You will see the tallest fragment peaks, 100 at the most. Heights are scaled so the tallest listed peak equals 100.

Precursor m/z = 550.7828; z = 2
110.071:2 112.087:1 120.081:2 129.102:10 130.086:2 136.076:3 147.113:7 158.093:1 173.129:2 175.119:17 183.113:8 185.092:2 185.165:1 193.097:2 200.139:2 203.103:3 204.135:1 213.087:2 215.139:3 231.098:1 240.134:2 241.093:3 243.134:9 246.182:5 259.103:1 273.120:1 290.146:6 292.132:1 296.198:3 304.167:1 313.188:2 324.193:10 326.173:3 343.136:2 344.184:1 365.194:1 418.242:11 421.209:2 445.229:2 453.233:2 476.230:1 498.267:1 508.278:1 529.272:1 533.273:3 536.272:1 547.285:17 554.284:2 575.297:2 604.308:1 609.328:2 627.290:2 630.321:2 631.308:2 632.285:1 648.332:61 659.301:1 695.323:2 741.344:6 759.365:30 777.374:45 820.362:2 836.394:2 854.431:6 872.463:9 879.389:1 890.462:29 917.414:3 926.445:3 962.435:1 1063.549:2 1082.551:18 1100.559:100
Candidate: [Gln->pyro-Glu]-QVLETEKDR
How sure: 99%
Modifications: cyclisation to pyroglutamate on the N-terminus | Monoisotopic mass: 1099.5510 Da | Intensity explained: 75% | Bond coverage: 7 of 8 | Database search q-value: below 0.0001 | Source protein: CHCH domain-containing protein (g.17533, A0A1B6GCQ6) | Observed mass: 1099.551 Da | Order not shown by the fragments: Q1-V2
Annotation: [(112.087, "imm R-NH3"), (158.093, "y1-NH3"), (175.119, "y1"), (183.113, "a2"), (193.097, "b2-H2O"), (203.103, "int(ET-CO)"), (213.087, "int(ET-H2O)"), (215.139, "int(LE-CO)"), (231.098, "int(ET)"), (243.134, "int(LE)"), (273.120, "y2-NH3"), (290.146, "y2"), (296.198, "a3"), (324.193, "b3"), (326.173, "int(LET-H2O)"), (344.184, "int(LET)"), (418.242, "y3"), (453.233, "b4"), (529.272, "y4-H2O"), (536.272, "b5-H2O"), (547.285, "y4"), (554.284, "b5"), (630.321, "y5-H2O"), (631.308, "y5-NH3"), (648.332, "y5"), (759.365, "y6-H2O"), (777.374, "y6"), (890.462, "y7"), (926.445, "b8"), (1100.559, "prec")]

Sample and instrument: Experimental condition: organism: Cuerna striata; material: spermatostyles (pooled from several males); extract: SDS-PAGE gel slice, in-gel tryptic digest; fraction: gel slice 4. For digestion, trypsin was used. Measured on Orbitrap Fusion Lumos.